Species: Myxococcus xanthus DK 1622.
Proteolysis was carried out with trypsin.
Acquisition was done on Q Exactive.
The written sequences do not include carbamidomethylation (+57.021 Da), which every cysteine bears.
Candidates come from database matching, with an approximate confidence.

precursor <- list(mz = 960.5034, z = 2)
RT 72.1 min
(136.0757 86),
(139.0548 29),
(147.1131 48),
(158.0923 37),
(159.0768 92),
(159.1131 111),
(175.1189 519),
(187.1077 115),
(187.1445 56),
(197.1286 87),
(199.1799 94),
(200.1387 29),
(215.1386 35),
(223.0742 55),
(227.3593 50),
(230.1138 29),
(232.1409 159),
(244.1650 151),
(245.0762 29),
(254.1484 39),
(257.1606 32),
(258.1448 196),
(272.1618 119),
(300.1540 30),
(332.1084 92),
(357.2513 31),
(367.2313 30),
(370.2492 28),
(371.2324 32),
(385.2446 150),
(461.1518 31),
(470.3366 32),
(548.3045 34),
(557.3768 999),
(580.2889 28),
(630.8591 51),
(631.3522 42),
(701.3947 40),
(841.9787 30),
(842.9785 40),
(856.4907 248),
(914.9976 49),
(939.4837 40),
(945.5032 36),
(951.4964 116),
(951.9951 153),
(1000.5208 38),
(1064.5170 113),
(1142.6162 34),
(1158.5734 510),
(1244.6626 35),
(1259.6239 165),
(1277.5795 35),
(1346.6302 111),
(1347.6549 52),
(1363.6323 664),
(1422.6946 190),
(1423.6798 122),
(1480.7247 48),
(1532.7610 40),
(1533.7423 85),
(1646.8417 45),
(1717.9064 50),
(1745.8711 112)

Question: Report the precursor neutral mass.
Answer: In daltons, 1918.992, from (m/z − 1.00728) × 2.

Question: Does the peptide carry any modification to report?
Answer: Nope.

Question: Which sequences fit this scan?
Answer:
1. SVAICETFRPSDLGLVR [0.99]

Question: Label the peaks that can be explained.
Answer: 557.3768 y5, 1363.6323 b12, 175.1189 y1, 856.4907 y8, 258.1448 b3, 951.9951 prec-NH3++, 951.4964 prec-H2O++, 187.1077 b2, 1064.5170 b9, 1745.8711 b16, 159.1131 a2, 1533.7423 b14, 630.8591 y11++, 1646.8417 b15, 1532.7610 y13-NH3, 158.0923 y1-NH3, 1142.6162 y10-NH3, 371.2324 b4, 257.1606 y2-NH3, 370.2492 y3-NH3

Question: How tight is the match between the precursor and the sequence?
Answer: We calculate m/z 960.5040, so the error is -0.6 ppm.

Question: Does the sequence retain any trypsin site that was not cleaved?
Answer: No.

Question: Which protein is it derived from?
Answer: FAD-binding domain protein (MXAN_4302, Q1D4E6), residues 589 to 605.